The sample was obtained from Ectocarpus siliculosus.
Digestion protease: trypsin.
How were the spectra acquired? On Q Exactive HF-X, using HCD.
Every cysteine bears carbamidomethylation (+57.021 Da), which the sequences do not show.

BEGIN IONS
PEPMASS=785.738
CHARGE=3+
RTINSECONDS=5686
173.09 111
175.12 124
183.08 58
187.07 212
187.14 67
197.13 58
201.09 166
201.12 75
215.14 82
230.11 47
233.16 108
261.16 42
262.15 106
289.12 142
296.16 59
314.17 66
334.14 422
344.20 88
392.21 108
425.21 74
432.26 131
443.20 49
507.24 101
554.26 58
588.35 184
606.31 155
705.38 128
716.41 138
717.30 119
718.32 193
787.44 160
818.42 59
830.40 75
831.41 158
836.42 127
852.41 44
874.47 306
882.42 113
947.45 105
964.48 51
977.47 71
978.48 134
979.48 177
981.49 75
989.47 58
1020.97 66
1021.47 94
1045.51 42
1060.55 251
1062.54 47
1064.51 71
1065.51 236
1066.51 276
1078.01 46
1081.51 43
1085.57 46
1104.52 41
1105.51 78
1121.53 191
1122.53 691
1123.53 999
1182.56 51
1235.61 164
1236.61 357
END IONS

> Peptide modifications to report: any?
No, none.

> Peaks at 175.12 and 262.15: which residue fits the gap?
The separation is 87.03, consistent with serine (S) at residue mass 87.03.

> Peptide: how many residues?
Number of residues: 22.

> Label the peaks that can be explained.
y9 = 874.47 | y10 = 1060.55 | y6 = 588.35 | y8 = 787.44 | y7 = 716.41 | y4 = 432.26 | y1 = 175.12 | y2 = 262.15 | b3-H2O = 344.20 | b2 = 215.14 | a2 = 187.14 | y15++ = 818.42 | b2-H2O = 197.13 | b11 = 1182.56

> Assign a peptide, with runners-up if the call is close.
1) ITFVSATFGEEIWSAQGVGLSR (0.99)
Further peaks fit a co-eluting peptide: DAFLGSFLYEYSR, charge 2, m/z 784.37; its peaks: b2 = 187.07 | b3 = 334.14 | y3 = 425.21 | y4 = 554.26 | y7 = 977.47 | y8 = 1064.51 | y9 = 1121.53